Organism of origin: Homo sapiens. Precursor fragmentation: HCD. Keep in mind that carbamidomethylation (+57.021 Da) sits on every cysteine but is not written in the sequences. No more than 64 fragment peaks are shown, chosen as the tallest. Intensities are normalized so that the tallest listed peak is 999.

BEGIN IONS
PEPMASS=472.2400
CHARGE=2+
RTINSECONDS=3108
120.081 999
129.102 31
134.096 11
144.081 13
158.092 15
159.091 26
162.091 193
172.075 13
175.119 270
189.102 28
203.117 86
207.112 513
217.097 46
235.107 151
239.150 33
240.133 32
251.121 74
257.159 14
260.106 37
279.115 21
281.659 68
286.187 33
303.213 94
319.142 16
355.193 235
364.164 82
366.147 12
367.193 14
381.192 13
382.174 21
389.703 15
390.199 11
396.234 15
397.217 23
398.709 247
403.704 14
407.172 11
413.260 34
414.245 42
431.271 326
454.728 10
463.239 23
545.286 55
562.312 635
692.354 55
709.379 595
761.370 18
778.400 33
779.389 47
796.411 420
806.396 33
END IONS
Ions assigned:
| m/z | ion |
|---|---|
| 175.119 | y1 |
| 303.213 | y2 |
| 431.271 | y3 |
| 562.312 | y4 |
| 281.659 | y4^2+ |
| 709.379 | y5 |
| 355.193 | y5^2+ |
| 796.411 | y6 |
| 398.709 | y6^2+ |
| 235.107 | b2 |
| 382.174 | b3 |
| 158.092 | y1-NH3 |
| 286.187 | y2-NH3 |
| 413.260 | y3-H2O |
| 414.245 | y3-NH3 |
| 545.286 | y4-NH3 |
| 692.354 | y5-NH3 |
| 778.400 | y6-H2O |
| 779.389 | y6-NH3 |
| 389.703 | y6-H2O^2+ |
| 390.199 | y6-NH3^2+ |
| 217.097 | b2-H2O |
| 364.164 | b3-H2O |
| 207.112 | a2 |
| 463.239 | precursor-H2O^2+ |
| 251.121 | internal-FM-CO |
| 257.159 | internal-QK |
| 260.106 | internal-MQ |
| 279.115 | internal-FM |
| 366.147 | internal-SFM |
| 407.172 | internal-FMQ |
| 120.081 | immonium F |
Putative peptide: FSFMQKR
Match confidence: 0.90
Precursor mass error: -9.6 ppm
Explained intensity: 89%